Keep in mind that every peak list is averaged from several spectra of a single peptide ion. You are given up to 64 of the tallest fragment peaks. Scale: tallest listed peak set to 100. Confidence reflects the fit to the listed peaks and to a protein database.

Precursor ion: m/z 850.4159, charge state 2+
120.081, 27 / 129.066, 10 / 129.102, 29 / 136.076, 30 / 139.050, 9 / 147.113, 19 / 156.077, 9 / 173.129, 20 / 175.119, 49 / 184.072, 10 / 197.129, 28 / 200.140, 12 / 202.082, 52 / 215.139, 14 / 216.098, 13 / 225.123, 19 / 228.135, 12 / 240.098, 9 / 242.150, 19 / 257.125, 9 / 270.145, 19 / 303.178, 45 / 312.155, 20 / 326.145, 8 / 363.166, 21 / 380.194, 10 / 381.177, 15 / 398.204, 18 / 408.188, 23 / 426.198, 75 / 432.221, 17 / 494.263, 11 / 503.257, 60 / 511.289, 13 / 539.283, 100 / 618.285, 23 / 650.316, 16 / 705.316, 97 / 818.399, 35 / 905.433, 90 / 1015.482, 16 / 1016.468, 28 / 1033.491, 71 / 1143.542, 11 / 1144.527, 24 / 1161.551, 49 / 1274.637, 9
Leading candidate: Q[Gln->pyro-Glu]ISNLQQSISDAEQR (prob. 0.99)
Molecular formula: C69H114N22O28; Calculated mass: 1698.8173 Da; Intensity explained: 80%; Residues whose order the peaks leave open: Q1-I2
Assigned peaks:
y1 175.119
int. SN-H2O 184.072
a2 197.129
int. NL-CO 200.140
int. SN 202.082
int. QS 216.098
b2 225.123
int. NL 228.135
int. LQ 242.150
int. QQ 257.125
y2 303.178
b3 312.155
a4 398.204
b4-H2O 408.188
b4 426.198
y3 432.221
y4 503.257
a5 511.289
b5 539.283
y5 618.285
b6-NH3 650.316
y6 705.316
y7 818.399
y8 905.433
y9-H2O 1015.482
y9-NH3 1016.468
y9 1033.491
y10-H2O 1143.542
y10-NH3 1144.527
y10 1161.551
y11 1274.637

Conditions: The origin of the sample is Escherichia coli. Ions fragmented via HCD.